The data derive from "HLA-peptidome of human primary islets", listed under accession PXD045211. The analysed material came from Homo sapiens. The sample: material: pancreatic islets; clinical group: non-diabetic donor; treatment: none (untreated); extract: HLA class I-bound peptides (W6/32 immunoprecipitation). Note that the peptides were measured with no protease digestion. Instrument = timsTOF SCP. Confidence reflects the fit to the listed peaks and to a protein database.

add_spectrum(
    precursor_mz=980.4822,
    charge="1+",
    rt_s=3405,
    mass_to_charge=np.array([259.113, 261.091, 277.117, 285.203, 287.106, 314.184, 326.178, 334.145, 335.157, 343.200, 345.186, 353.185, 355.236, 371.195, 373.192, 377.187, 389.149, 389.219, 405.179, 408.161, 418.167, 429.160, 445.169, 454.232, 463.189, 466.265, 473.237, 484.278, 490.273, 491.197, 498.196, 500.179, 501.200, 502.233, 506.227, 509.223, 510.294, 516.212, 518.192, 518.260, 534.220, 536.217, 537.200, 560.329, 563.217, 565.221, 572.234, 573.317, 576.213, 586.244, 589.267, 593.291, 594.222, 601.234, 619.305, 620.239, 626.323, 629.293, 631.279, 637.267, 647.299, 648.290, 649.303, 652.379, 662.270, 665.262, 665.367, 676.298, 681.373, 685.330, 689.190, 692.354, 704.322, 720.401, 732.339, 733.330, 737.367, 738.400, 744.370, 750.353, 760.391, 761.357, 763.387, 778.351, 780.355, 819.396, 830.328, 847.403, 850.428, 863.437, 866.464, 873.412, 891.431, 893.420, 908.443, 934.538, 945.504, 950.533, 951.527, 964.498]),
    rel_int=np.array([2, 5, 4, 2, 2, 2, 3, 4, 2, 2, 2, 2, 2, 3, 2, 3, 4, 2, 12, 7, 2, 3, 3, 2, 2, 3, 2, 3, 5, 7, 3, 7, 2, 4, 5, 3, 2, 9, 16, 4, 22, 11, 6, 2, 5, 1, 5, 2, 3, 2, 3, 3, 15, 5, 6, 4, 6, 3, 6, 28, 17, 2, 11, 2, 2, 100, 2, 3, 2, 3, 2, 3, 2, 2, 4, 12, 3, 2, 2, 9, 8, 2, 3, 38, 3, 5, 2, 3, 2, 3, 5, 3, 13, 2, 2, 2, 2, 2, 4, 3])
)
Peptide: MEFEGAIIA (prob. 99%)
PTMs: none
Molecular formula: C44H69N9O14S
Theoretical neutral mass: 979.4685 Da
Precursor error: +6.6 ppm
Matched intensity: 44%
Bonds covered: 7 of 8
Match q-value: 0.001
Species: Homo sapiens
Assigned peaks: 261.091 is b2, 334.145 is int. FEG, 355.236 is int. GAII, 371.195 is int. EGAI, 405.179 is int. FEGA, 408.161 is b3, 463.189 is int. EFEG, 537.200 is b4, 573.317 is y6, 576.213 is b5-H2O, 594.222 is b5, 637.267 is a6, 665.262 is b6, 720.401 is y7, 750.353 is a7, 778.351 is b7, 863.437 is a8, 873.412 is b8-H2O, 891.431 is b8